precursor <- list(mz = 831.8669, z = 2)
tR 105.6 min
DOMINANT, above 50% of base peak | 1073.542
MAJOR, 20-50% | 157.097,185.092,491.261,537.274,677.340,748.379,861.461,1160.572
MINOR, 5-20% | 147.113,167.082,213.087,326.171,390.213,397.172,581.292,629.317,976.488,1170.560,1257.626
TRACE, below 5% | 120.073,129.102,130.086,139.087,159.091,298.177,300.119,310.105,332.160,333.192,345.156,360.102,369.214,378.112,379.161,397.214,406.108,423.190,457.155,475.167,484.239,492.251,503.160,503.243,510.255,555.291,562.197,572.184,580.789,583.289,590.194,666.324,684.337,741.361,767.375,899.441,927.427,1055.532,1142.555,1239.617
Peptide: C(+39.99)DFPSPDLAWTGWK
Confidence: 70%
Measured neutral mass: 1661.719 Da
Explained peaks: 129.10 is y1-H2O+; 130.09 is y1-NH3+; 147.11 is y1+; 157.10 is internal PS-CO; 159.09 is W immonium; 167.08 is internal PS-H2O; 185.09 is internal PS; 213.09 is internal PD; 300.12 is internal SPD; 326.17 is internal PDL; 332.16 is internal FPS; 333.19 is y2+; 345.16 is internal WTG; 378.11 is a3+; 390.21 is y3+; 397.17 is internal PSPD; 406.11 is b3+; 475.17 is a4+; 491.26 is y4+; 503.16 is b4+; 510.26 is internal PSPDL; 537.27 is y9++; 562.20 is a5+; 572.18 is b5-H2O+; 580.79 is y10++; 581.29 is internal PSPDLA; 583.29 is internal PDLAW; 590.19 is b5+; 629.32 is y11++; 677.34 is y5+; 684.34 is internal PDLAWT; 748.38 is y6+; 861.46 is y7+; 976.49 is y8+; 1055.53 is y9-H2O+; 1073.54 is y9+; 1142.56 is y10-H2O+; 1160.57 is y10+; 1239.62 is y11-H2O+; 1257.63 is y11+

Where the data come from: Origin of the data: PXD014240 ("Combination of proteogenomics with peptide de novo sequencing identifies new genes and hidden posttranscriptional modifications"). The origin of the sample is Sordaria macrospora. Sample conditions: strain: R19027 (wild type); genotype: wild type; genome: PRJNA391581; material: mycelium; time: 7 days; medium: BMM liquid medium; method: trypsin digestion, pH 8. The proteins underwent trypsin digestion.